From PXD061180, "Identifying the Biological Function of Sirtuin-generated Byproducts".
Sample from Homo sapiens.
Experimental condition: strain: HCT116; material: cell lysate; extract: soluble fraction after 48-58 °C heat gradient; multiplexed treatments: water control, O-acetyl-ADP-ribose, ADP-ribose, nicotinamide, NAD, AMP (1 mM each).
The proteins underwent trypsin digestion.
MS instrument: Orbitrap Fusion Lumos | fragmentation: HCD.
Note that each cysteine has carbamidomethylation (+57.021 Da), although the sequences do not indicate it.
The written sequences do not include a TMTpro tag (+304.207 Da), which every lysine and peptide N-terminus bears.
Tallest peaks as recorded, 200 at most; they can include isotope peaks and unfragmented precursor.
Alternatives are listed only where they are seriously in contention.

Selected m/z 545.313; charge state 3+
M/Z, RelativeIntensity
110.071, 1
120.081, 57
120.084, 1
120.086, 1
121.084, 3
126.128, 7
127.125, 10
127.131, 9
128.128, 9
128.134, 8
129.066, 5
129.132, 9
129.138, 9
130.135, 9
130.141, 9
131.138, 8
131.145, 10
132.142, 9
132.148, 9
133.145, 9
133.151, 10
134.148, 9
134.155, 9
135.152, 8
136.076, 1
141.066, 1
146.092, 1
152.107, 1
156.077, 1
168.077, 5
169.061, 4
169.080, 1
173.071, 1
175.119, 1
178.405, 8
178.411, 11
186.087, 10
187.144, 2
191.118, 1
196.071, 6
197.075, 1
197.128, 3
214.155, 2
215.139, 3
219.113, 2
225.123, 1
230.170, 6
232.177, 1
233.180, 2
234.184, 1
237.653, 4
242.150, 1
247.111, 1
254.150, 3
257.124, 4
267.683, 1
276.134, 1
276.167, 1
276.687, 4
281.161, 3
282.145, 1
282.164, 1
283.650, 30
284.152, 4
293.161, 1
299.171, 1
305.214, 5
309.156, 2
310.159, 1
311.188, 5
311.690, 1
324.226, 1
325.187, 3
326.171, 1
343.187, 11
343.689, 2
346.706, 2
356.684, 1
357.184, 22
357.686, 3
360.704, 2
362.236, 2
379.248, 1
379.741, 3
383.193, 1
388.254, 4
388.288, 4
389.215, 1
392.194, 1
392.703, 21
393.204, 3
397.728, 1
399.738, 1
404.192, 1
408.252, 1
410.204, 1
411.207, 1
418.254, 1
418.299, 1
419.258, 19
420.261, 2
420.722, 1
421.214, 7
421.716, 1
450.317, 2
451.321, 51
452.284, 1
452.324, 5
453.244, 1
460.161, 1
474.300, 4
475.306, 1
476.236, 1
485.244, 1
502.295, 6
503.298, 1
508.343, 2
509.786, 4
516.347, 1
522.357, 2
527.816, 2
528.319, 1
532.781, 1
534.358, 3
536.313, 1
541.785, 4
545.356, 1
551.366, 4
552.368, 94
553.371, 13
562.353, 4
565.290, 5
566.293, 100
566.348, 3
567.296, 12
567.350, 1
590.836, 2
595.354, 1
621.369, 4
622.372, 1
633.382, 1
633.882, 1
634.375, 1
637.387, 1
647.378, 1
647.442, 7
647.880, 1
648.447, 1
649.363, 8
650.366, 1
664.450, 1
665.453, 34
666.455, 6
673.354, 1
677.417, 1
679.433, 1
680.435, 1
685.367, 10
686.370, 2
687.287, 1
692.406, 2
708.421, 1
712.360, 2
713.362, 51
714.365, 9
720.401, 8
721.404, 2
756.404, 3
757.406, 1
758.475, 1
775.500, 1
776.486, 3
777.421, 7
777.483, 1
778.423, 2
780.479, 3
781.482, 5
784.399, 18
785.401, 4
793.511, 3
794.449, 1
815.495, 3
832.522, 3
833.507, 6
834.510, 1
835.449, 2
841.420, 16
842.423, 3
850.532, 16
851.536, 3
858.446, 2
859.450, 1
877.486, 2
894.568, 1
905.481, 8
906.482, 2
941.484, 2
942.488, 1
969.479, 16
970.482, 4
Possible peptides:
  GGM[Oxidation]FAGQLTK, very high
Modified residues: oxidation on M3 | Elemental formula: C60[13C]14H122N14[15N]4O20S | Explained intensity: 73% | Backbone bonds with an ion: 9 of 9 | Taxon: Homo sapiens | Precursor neutral mass: 1632.917 Da | Order not fixed by the main ion series: none
Fragment annotation: y1 +K 451.321 | y2 +T 552.368 | y2(2+) 276.687 | y3 +L 665.453 | y4 +Q 793.511 | y5 +G 850.532 | b1 +G 362.236 | b2 +G 419.258 | b3 +M[Oxidation] 566.293 | b4 +F 713.362 | b5 +A 784.399 | b6 +G 841.420 | b7 +Q 969.479 | y2-H2O 534.358 | y2-H2O(2+) 267.683 | y3-H2O 647.442 | y3-H2O(2+) 324.226 | y4-H2O 775.500 | y4-NH3 776.486 | y4-H2O(2+) 388.254 | y5-H2O 832.522 | y5-NH3 833.507 | y6-H2O(2+) 452.284 | b3-CH4SO 502.295 | b4-CH4SO 649.363 | b5-CH4SO 720.401 | b6-CH4SO 777.421 | b7-CH4SO 905.481 | a4 685.367 | a5 756.404 | a7 941.484 | int(AG) 129.066 | int(GQ) 186.087 | int(LT-CO) 187.144 | int(FA-CO) 191.118 | int(LT-H2O) 197.128 | int(QL-CO) 214.155 | int(LT) 215.139 | int(FA) 219.113 | int(QL) 242.150 | int(AGQ) 257.124 | int(FAG) 276.134 | int(GQL) 299.171 | int(FAGQ) 404.192 | F immonium 120.081 | whole tag 305.214 | tag reporter 126.128 | tag reporter 127.125 | tag reporter 127.131 | tag reporter 128.128 | tag reporter 128.134 | tag reporter 129.132 | tag reporter 129.138 | tag reporter 130.135 | tag reporter 130.141 | tag reporter 131.138 | tag reporter 131.145 | tag reporter 132.142 | tag reporter 132.148 | tag reporter 133.145 | tag reporter 133.151 | tag reporter 134.148 | tag reporter 134.155 | tag reporter 135.152 | F immonium iso1 121.084 | b2 iso1 420.261 | y1 iso1 452.324 | b3-CH4SO iso1 503.298 | y2 iso1 553.371 | b3 iso1 567.296 | y3-H2O iso1 648.447 | b4-CH4SO iso1 650.366 | y3 iso1 666.455 | a4 iso1 686.370 | b4 iso1 714.365 | b5-CH4SO iso1 721.404 | a5 iso1 757.406 | y4-NH3 iso1 777.483 | b6-CH4SO iso1 778.423 | b5 iso1 785.401 | y5-NH3 iso1 834.510 | b6 iso1 842.423 | y5 iso1 851.536 | b7-CH4SO iso1 906.482 | a7 iso1 942.488 | b7 iso1 970.482